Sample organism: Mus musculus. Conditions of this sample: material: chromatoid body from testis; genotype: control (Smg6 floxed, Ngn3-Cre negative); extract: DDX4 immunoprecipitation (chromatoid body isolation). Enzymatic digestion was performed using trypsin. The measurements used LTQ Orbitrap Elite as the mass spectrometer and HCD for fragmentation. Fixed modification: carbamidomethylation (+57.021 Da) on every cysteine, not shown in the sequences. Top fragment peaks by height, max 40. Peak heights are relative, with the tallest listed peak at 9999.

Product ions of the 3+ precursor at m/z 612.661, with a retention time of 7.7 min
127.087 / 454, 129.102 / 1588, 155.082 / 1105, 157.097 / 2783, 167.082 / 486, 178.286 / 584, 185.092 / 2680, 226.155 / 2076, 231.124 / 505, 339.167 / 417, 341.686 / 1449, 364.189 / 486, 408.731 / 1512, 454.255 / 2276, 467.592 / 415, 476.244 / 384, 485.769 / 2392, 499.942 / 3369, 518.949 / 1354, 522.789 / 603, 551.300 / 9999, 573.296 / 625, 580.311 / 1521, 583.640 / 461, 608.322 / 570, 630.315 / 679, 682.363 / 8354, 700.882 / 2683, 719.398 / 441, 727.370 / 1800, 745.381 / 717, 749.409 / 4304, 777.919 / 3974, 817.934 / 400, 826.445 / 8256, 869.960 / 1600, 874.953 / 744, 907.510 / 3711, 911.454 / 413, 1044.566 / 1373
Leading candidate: PSPGPPMKHPKPSVHSR (confidence 0.99)
Calculated mass: 1834.9625 Da
Matched intensity: 80%
Taxon: Mus musculus
Precursor neutral mass: 1834.961 Da
Annotated peaks: {"int. PG-CO": 127.09, "int. PG": 155.08, "a2": 157.10, "b2-H2O": 167.08, "b2": 185.09, "int. PK": 226.16, "b4": 339.17, "y6++": 341.69, "y8++": 454.26, "y14+++": 518.95, "y9++": 522.79, "y15+++": 551.30, "y16+++": 580.31, "int. PGPPMK": 608.32, "y6": 682.36, "y12++": 700.88, "int. PMKHPK": 719.40, "y13++": 749.41, "y14++": 777.92, "y15-NH3++": 817.93, "y15++": 826.45, "y16++": 869.96, "y8": 907.51, "b9-H2O": 911.45, "y9": 1044.57}